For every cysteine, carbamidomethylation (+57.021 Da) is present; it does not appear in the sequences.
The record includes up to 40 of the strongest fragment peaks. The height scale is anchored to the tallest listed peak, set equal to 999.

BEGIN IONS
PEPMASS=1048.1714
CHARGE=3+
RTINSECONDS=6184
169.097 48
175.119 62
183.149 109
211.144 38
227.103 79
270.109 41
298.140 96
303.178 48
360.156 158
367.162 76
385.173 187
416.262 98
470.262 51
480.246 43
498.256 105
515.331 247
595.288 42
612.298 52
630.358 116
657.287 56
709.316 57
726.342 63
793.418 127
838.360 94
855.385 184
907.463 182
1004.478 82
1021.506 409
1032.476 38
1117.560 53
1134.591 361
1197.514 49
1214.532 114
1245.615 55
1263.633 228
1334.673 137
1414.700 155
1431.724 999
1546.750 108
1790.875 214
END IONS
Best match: ASEPIPTGELNNEPFDPAELNNYDVLQR
Reliability: confident
Modifications: none | Error: +1.0 ppm | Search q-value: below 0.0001 | From protein: MICOS complex subunit MIC60 (g.36587, A0A1B6FPY3) | Residues whose order the peaks leave open: A1-P4, P6-E13, P14-F15
Peak annotations:
* 169.10 = PA internal
* 175.12 = y1
* 183.15 = PI-28 internal
* 211.14 = PI internal
* 227.10 = EP internal
* 270.11 = b3-18
* 298.14 = PAE internal
* 303.18 = y2
* 360.16 = PFD internal
* 367.16 = b4-18
* 385.17 = b4
* 416.26 = y3
* 470.26 = a5
* 480.25 = b5-18
* 498.26 = b5
* 515.33 = y4
* 612.30 = PTGELN internal
* 630.36 = y5
* 657.29 = PFDPAE internal
* 793.42 = y6
* 907.46 = y7
* 1004.48 = y8-17
* 1021.51 = y8
* 1117.56 = y9-17
* 1134.59 = y9
* 1245.62 = y10-18
* 1263.63 = y10
* 1334.67 = y11
* 1414.70 = y12-17
* 1431.72 = y12
* 1546.75 = y13
* 1790.88 = y15

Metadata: The sample: organism: Cuerna striata; material: spermatostyles (pooled from several males); extract: SDS-PAGE gel slice, in-gel tryptic digest; fraction: gel slice 2. Digest: trypsin. MS/MS acquired on Orbitrap Fusion Lumos.